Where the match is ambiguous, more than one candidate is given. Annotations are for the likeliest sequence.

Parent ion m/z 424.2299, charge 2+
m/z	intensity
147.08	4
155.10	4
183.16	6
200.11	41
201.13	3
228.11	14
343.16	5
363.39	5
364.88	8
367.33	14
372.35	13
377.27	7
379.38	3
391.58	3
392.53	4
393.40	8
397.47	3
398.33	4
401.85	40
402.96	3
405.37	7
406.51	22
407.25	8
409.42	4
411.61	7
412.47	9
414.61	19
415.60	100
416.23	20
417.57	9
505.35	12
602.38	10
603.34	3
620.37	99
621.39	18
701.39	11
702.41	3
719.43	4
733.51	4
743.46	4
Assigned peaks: 147.08 (y1 +K) | 377.27 (y3 +TE) | 505.35 (y4 +K) | 620.37 (y5 +D) | 733.51 (y6 +I) | 367.33 (y6++) | 228.11 (b2 +NI) | 343.16 (b3 +D) | 701.39 (b6 +KTE) | 602.38 (y5-H2O) | 200.11 (a2) | 415.60 (prec-H2O++) | 621.39 (y5 M+1) | 702.41 (b6 M+1)
Interpretation: NIDKTEK, confident
PTMs: none
Formula: C35H62N10O14
Monoisotopic mass: 846.4447 Da
Precursor mass error: +0.6 ppm
Share of listed intensity explained: 60%
Bonds covered: 5 of 6
Taxon: Clostridioides difficile
Residues whose order the peaks leave open: T5-E6

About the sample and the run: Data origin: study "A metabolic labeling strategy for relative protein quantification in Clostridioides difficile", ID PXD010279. The sample originates from Clostridioides difficile 630. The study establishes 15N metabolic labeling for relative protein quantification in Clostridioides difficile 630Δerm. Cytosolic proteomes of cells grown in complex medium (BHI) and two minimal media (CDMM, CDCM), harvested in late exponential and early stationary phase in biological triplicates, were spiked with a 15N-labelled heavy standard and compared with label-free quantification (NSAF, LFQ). Sample conditions: strain: 630Δerm; material: cells; extract: cytosolic protein fraction; medium: brain heart infusion (BHI) complex medium; time: early stationary phase; internal standard: 15N-labelled cells grown on 15N-CDCM. The peptides come from proteins digested with trypsin. Note that the data were acquired on LTQ Orbitrap Velos with CID fragmentation. Fragment m/z values are accurate only to about 0.5.